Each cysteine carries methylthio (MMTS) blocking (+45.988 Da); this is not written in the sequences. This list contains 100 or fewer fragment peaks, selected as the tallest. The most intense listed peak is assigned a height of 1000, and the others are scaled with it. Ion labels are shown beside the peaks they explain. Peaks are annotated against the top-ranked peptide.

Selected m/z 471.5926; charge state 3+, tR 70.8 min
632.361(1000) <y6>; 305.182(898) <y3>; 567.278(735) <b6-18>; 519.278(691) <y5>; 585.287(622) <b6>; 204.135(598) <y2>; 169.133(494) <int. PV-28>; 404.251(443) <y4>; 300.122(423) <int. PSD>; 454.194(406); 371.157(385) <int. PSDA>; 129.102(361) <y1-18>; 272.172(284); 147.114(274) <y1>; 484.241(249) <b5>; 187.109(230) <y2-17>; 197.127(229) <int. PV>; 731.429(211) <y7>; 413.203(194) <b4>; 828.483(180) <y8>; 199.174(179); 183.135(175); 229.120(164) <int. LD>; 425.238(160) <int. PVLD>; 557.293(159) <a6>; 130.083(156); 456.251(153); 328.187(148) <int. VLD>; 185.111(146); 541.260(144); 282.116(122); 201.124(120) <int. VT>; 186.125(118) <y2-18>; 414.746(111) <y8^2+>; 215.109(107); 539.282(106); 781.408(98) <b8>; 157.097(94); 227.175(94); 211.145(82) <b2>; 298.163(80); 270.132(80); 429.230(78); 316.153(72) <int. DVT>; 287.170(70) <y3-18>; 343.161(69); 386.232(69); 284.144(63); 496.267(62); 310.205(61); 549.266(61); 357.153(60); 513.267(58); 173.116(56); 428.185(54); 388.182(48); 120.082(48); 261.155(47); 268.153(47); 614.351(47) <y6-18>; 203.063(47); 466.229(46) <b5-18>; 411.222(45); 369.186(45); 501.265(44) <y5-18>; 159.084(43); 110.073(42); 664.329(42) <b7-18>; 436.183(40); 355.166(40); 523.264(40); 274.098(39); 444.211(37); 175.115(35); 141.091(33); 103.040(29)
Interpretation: LPSDATPVLDVTGK (high)
Modified residues: none
Formula: C62H105N15O22
Calculated mass: 1411.7559 Da
Precursor mass error: +0.1 ppm
Matched intensity: 72%
Backbone bonds with an ion: 11 of 13
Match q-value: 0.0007
Precursor neutral mass: 1411.756 Da
Residues whose order the peaks leave open: L1-P2, S3-D4

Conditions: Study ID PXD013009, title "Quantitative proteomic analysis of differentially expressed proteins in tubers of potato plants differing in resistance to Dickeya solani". The sample derives from Solanum tuberosum. Sample details: material: tuber tissue. Digestion: trypsin. The spectra were recorded on Q Exactive.